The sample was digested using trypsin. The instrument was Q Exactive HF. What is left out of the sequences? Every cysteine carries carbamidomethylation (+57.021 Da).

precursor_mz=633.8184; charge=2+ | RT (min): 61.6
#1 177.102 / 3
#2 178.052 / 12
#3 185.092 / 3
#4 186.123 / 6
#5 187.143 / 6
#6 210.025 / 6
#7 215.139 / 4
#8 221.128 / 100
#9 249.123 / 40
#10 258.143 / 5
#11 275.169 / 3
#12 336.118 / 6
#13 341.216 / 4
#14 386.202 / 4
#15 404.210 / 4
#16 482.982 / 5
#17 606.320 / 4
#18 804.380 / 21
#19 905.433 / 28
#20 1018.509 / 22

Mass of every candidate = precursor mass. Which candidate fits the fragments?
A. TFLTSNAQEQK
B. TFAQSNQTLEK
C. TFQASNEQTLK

Which one? A, TFLTSNAQEQK. In terms of matched b and y ions, the counts are 6 for A, 2 for B and 2 for C.

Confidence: confident
Matched peaks: 187.143 is int. LT-CO; 215.139 is int. LT; 221.128 is a2; 249.123 is b2; 258.143 is y2-NH3; 275.169 is y2; 386.202 is y3-H2O; 404.210 is y3; 804.380 is y7; 905.433 is y8; 1018.509 is y9